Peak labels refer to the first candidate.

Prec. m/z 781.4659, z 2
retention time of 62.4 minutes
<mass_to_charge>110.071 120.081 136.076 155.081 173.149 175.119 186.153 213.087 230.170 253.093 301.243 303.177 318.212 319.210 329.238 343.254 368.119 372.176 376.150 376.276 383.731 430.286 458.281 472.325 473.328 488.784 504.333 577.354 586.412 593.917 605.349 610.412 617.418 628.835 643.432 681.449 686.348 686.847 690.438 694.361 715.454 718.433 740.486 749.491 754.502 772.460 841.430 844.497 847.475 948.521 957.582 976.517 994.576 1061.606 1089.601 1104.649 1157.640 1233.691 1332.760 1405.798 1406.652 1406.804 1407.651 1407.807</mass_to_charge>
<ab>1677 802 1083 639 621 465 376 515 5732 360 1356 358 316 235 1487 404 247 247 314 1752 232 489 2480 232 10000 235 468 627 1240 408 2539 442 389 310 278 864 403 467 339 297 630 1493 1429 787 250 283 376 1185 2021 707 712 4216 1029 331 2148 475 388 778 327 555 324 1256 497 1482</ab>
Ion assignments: 376.276 y1; 473.328 y2; 586.412 y3; 715.454 y4; 844.497 y5; 957.582 y6; 1104.649 y7; 1233.691 y8; 329.238 b1; 458.281 b2; 605.349 b3; 718.433 b4; 847.475 b5; 976.517 b6; 1089.601 b7; 301.243 a1; 430.286 a2; 577.354 a3; 690.438 a4; 948.521 a6; 1061.606 a7; 772.460 precursor-H2O++; 372.176 int. IEE; 120.081 imm. F; 230.170 cleaved tag
Putative peptide: (tmt)-VEFIEELPK(tmt)
ID confidence: almost certain
Mods: a TMT 6/10/11-plex tag on the N-terminus and a TMT 6/10/11-plex tag on K9; Theoretical neutral mass: 1560.9169 Da; Backbone bonds with an ion: 8 of 8; Species: Mus musculus; Precursor neutral mass: 1560.917 Da; Order not fixed by the main ion series: none

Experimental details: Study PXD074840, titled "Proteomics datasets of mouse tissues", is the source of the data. Sample: Mus musculus. Tissue-resolved proteome and N-glycoproteome atlas of adult male and female C57BL/6N mice across many tissues. Each tissue was analysed as a TMT 11-plex set of five males and five females plus a pooled reference. Recorded for this sample: strain: C57BL/6N; sex: male and female mixed in TMT set. The protease used was trypsin. Acquisition: HCD on Orbitrap Exploris 240.